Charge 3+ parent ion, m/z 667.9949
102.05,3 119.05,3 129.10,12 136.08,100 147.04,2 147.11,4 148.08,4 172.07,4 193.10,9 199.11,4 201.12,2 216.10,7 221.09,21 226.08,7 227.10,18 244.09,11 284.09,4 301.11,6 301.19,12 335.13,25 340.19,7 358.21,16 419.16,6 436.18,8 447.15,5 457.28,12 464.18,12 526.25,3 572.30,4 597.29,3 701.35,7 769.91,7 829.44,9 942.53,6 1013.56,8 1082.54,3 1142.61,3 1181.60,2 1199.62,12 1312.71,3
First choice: YGNEPEIGEALKEDVGPGK (99%)
Share of listed intensity explained: 93%; Backbone bonds with an ion: 15 of 18; Stretches of unproven order: Y1-G2, P5-E6, P17-G18
Assignments: imm E (102.05) | y1-H2O (129.10) | imm Y (136.08) | y1 (147.11) | int. GN (172.07) | a2 (193.10) | int. EP-CO (199.11) | int. NE-CO (216.10) | b2 (221.09) | int. NE-H2O (226.08) | int. EP (227.10) | int. NE (244.09) | int. GNE (301.11) | y3 (301.19) | b3 (335.13) | int. PEI (340.19) | y4 (358.21) | a4 (436.18) | b4-NH3 (447.15) | y5 (457.28) | b4 (464.18) | int. PEIGE (526.25) | y6 (572.30) | int. PEIGEA (597.29) | y7 (701.35) | y15++ (769.91) | y8 (829.44) | y9 (942.53) | y10 (1013.56) | y11 (1142.61) | y12 (1199.62) | y13 (1312.71)

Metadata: Sampled organism(s): Homo sapiens. Sample details: clinical group: histologically normal; time: adult; material: B cells; extract: basic reversed-phase peptide fractionation; method: basic reversed-phase fractionation, LTQ Orbitrap Velos; fraction: 14. These are HCD spectra.